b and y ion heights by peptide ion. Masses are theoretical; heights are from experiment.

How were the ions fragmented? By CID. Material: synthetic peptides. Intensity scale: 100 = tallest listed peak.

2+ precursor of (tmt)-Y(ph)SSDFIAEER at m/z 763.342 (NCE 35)
304.162 65 y2+
433.204 21 y3+
440.214 2 y7++
473.200 36 b1+
504.241 43 y4+
527.246 4 y9++
560.232 16 b2+
617.325 24 y5+
647.264 14 b3+
879.421 12 y7+
909.359 37 b5+
966.453 12 y8+
1022.443 84 b6+
1053.485 28 y9+
1093.480 46 b7+
1222.523 100 b8+
1351.566 55 b9+

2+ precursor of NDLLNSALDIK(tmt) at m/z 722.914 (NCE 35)
230.077 24 b2+
343.161 46 b3+
376.276 100 y1+
394.758 1 y5++
438.274 3 y6++
456.245 23 b4+
489.360 64 y2+
495.295 7 y7++
551.837 8 y8++
570.288 23 b5+
604.387 70 y3+
608.379 18 y9++
657.320 27 b6+
665.893 10 y10++
717.471 21 y4+
728.357 3 b7+
788.508 33 y5+
841.441 26 b8+
875.540 37 y6+
956.468 30 b9+
989.583 64 y7+
1069.552 41 b10+
1102.667 30 y8+
1215.751 9 y9+

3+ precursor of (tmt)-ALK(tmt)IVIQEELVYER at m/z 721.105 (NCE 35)
301.207 7 b1+
304.162 2 y2+
386.278 44 b3++
414.291 7 b2+
442.820 64 b4++
467.225 8 y3+
492.355 100 b5++
548.897 29 b6++
566.293 8 y4+
589.806 2 y9++
612.926 27 b7++
677.447 45 b8++
679.377 24 y5+
695.882 3 y11++
741.968 94 b9++
771.549 4 b3+
798.510 69 b10++
808.420 22 y6+
848.045 42 b11++
874.511 13 y12++
884.633 4 b4+
929.576 7 b12++
931.053 13 y13++
937.463 21 y7+
983.702 6 b5+
994.098 16 b13++
1065.521 20 y8+
1096.786 5 b6+
1178.605 31 y9+
1277.674 13 y10+
1390.758 6 y11+

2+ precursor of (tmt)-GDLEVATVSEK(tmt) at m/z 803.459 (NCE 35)
287.192 4 b1+
376.276 38 y1+
402.219 71 b2+
505.318 14 y2+
515.303 20 b3+
592.350 70 y3+
644.345 100 b4+
691.419 30 y4+
743.414 61 b5+
792.466 27 y5+
814.451 34 b6+
863.504 76 y6+
915.498 27 b7+
962.572 53 y7+
1014.567 19 b8+
1091.615 24 y8+
1101.599 12 b9+
1204.699 49 y9+
1230.641 17 b10+
1319.726 5 y10+

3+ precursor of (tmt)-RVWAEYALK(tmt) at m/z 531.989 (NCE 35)
193.639 3 b1++
243.174 2 b2++
245.184 2 y2++
336.213 6 b3++
371.732 13 b4++
376.276 73 y1+
386.271 3 b1+
426.755 1 y5++
436.253 100 b5++
485.340 1 b2+
489.360 85 y2+
517.785 69 b6++
553.303 82 b7++
560.397 62 y3+
609.845 19 b8++
671.419 4 b3+
723.460 52 y4+
742.456 5 b4+
852.503 7 y5+
871.499 15 b5+
923.540 3 y6+
1034.562 5 b6+
1105.599 7 b7+
1109.619 1 y7+
1218.683 4 b8+

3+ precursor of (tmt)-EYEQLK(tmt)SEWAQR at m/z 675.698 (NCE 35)
303.178 1 y2+
359.213 11 b1+
374.215 3 y3+
522.276 6 b2+
560.294 37 y4+
567.317 8 y7++
623.859 11 y8++
625.363 25 b6++
651.319 22 b3+
668.879 4 b7++
687.888 13 y9++
689.337 4 y5+
733.401 100 b8++
752.409 9 y10++
776.369 14 y6+
779.377 12 b4+
826.440 36 b9++
833.941 36 y11++
861.959 40 b10++
892.461 7 b5+
925.988 66 b11++
1133.626 2 y7+

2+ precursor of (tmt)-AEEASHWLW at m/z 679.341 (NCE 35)
318.181 1 y2+
427.714 41 b6++
430.250 2 b2+
504.261 2 y3+
520.754 100 b7++
559.292 3 b3+
577.296 97 b8++
630.330 3 b4+
641.319 2 y4+
717.362 7 b5+
854.421 20 b6+
1040.500 3 b7+

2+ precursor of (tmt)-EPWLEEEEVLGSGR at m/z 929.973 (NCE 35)
319.172 1 y3+
359.213 72 b1+
376.194 12 y4+
456.266 3 b2+
489.278 8 y5+
588.346 23 y6+
642.345 15 b3+
717.389 20 y7+
750.870 11 y13++
755.429 25 b4+
846.432 21 y8+
884.472 48 b5+
975.474 29 y9+
1013.514 22 b6+
1104.517 24 y10+
1142.557 18 b7+
1217.601 20 y11+
1271.599 18 b8+
1370.668 11 b9+
1403.680 6 y12+
1483.752 11 b10+
1500.733 100 y13+
1540.773 3 b11+
1627.805 1 b12+
1684.827 3 b13+

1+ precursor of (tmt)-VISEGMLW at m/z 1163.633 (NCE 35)
329.239 2 b1+
442.323 10 b2+
529.355 6 b3+
658.397 17 b4+
715.419 26 b5+
835.402 1 y7+
846.459 71 b6+
959.543 100 b7+

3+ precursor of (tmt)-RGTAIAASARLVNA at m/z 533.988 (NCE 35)
193.639 1 b1++
204.098 3 y2+
272.674 4 b3++
308.192 6 b4++
364.734 14 b5++
386.271 9 b1+
400.253 26 b6++
401.233 3 y8++
416.250 1 y4+
435.772 29 b7++
436.751 10 y9++
443.293 3 b2+
479.288 8 b8++
493.293 100 y10++
514.806 10 b9++
544.340 1 b3+
572.352 5 y5+
592.857 6 b10++
607.846 2 y13++
615.378 27 b4+
643.389 10 y6+
649.399 3 b11++
698.933 13 b12++
728.462 6 b5+
730.421 19 y7+
755.954 12 b13++
799.499 3 b6+
801.458 15 y8+
870.536 1 b7+
872.495 11 y9+
985.579 2 y10+

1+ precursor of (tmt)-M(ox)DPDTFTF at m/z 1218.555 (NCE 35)
377.206 6 b1+
492.233 100 b2+
704.312 91 b4+
727.330 17 y6+
805.360 19 b5+
842.357 10 y7+
952.428 60 b6+
1053.476 51 b7+

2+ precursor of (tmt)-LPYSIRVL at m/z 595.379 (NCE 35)
231.170 4 y2+
343.254 46 b1+
387.271 1 y3+
424.255 1 y7++
440.307 1 b2+
480.297 62 b6++
500.355 2 y4+
529.832 6 b7++
587.388 3 y5+
603.370 5 b3+
690.402 11 b4+
750.451 2 y6+
803.486 6 b5+
847.504 100 y7+